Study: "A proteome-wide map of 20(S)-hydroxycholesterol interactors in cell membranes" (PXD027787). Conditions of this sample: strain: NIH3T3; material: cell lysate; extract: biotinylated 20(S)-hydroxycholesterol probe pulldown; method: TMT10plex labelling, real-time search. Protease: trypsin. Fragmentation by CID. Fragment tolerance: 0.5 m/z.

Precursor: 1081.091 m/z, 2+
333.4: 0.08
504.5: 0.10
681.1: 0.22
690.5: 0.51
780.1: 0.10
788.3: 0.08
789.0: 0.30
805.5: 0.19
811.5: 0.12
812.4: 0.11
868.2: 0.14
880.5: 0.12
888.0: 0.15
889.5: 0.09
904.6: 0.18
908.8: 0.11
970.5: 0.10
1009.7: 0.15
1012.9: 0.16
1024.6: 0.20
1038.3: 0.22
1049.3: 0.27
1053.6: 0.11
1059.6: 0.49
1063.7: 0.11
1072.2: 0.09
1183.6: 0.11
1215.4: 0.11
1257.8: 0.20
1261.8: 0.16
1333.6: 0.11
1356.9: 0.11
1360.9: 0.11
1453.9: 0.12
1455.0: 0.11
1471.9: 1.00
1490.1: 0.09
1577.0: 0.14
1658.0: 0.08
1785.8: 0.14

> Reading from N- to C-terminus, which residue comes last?
Lysine, symbol K.

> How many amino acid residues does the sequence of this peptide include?
Residue count: 15.

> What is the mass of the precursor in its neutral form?
From (m/z − 1.00728) × 2 we get 2160.167 Da.

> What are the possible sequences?
[+42.0106]-ATLQESEVK[+229.1629]VDGEQK[+229.1629] [99%]

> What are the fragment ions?
y2 504.5 | y8++ 681.1 | y4 690.5 | y10-H2O++ 780.1 | y10++ 789.0 | y5 805.5 | y6 904.6 | y12-H2O++ 908.8 | y14++ 1024.6 | precursor-H2O++ 1072.2 | b9 1257.8 | y7 1261.8 | b10 1356.9 | y8 1360.9 | b11-H2O 1453.9 | b11-H2O isotope 1455.0 | b11 1471.9 | y9 1490.1 | y10 1577.0 | b13 1658.0

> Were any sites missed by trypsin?
The enzyme failed to cut after K9, giving a count of 1.

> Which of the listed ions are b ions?
b9, b10, b11 and b13.